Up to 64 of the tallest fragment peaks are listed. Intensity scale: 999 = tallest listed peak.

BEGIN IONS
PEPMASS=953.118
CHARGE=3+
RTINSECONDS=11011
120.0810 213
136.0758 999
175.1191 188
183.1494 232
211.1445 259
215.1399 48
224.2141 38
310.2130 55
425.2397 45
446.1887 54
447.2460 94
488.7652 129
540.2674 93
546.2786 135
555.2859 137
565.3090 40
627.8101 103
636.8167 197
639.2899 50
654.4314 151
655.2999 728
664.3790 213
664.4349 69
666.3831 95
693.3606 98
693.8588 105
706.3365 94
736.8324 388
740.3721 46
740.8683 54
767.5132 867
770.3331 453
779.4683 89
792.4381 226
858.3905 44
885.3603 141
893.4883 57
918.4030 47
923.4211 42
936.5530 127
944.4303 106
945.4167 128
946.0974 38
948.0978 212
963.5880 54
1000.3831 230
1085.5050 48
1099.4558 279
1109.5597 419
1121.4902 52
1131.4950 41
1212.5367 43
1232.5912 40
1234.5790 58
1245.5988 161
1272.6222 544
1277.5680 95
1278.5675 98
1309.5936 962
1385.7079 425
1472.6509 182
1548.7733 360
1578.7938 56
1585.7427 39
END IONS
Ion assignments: imm(Y) = 136.0758, y11 = 1309.5936, y11++ = 655.2999, b12 = 1272.6222, y6 = 770.3331, b13 = 1385.7079, b11 = 1109.5597, y12++ = 736.8324, b14 = 1548.7733, y9 = 1099.4558, internal-PI = 211.1445, internal-PI-CO = 183.1494, y8 = 1000.3831, b8 = 792.4381, b7 = 664.3790, b12++ = 636.8167, y1 = 175.1191, y12 = 1472.6509, y11-CH4SO = 1245.5988, y7 = 885.3603, b11++ = 555.2859, b11-H2O++ = 546.2786, b10-H2O++ = 488.7652, b13++ M+1 = 693.8588, b12-H2O++ = 627.8101, b13++ = 693.3606, b9++ = 447.2460, y6-CH4SO = 706.3365, internal-PIVDD = 540.2674, b9 = 893.4883, internal-PIV = 310.2130, internal-QTTD = 446.1887, internal-PIVD = 425.2397, y10 = 1212.5367, y15-H2O++ = 923.4211, b6 = 565.3090, y13 = 1585.7427
Peptide: HGGLSLVQTTDYIYPIVDDPYM(ox)MGR
Est. probability: 60%
Runners-up: HGGLSLVQTTDYIYPIVDDPYMM(ox)GR, probability 30%
Protein match: Selenide, water dikinase 1 (SEPHS1, P49903)
Taxon: Homo sapiens

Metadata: Organism: Homo sapiens. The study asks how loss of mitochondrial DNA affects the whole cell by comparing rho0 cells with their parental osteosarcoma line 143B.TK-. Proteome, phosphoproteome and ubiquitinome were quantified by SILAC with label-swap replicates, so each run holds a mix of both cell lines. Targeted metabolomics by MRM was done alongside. Experimental condition: material: cells; strain: 143B.TK- and its rho0 derivative (mixed); method: SILAC labelling, Q Exactive; silac mix: rho0 cells versus parental 143B.TK- cells. enzyme=trypsin. Ions fragmented via HCD.